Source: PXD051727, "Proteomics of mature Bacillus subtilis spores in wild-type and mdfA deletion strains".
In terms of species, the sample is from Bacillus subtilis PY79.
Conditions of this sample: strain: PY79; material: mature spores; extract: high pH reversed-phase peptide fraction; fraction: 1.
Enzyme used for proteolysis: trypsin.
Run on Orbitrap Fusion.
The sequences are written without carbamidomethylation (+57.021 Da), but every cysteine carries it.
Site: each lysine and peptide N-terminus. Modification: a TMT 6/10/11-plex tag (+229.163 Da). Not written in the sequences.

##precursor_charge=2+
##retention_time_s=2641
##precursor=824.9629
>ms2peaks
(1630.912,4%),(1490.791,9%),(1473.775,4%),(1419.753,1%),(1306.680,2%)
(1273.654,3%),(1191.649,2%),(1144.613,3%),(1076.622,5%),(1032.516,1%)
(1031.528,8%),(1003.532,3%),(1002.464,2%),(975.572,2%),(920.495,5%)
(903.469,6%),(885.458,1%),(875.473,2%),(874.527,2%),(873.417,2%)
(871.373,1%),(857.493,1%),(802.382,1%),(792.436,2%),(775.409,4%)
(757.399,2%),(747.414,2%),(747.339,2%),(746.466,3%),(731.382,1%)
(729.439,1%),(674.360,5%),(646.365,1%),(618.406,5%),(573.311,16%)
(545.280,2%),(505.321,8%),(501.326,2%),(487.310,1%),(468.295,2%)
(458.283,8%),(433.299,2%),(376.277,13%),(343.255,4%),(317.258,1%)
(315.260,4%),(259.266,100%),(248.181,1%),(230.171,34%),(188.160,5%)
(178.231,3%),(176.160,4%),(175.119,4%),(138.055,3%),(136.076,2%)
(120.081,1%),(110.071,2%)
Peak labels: 230.171 -> whole tag | 315.260 -> a1 | 343.255 -> b1 | 376.277 -> y1 | 458.283 -> b2 | 487.310 -> y2-H2O | 505.321 -> y2 | 573.311 -> b3 | 618.406 -> y3 | 646.365 -> a4 | 674.360 -> b4 | 729.439 -> y4-NH3 | 746.466 -> y4 | 747.414 -> a5 | 757.399 -> b5-H2O | 775.409 -> b5 | 857.493 -> y5-NH3 | 874.527 -> y5 | 875.473 -> a6 | 885.458 -> b6-H2O | 903.469 -> b6 | 975.572 -> y6 | 1003.532 -> a7 | 1031.528 -> b7 | 1076.622 -> y7 | 1144.613 -> b8 | 1191.649 -> y8 | 1273.654 -> b9 | 1306.680 -> y9
Ranked matches: {"LDDTTQQIEK": 0.99}
Molecular formula: C65[13C]8H123N15[15N]2O25
Calculated mass: 1647.9085 Da
Error: +1.7 ppm
Backbone bonds with an ion: 9 of 9
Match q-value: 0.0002
Protein match: Replication initiation control protein YabA (yabA, P37542)
Organism: Bacillus subtilis
Order not fixed by the main ion series: none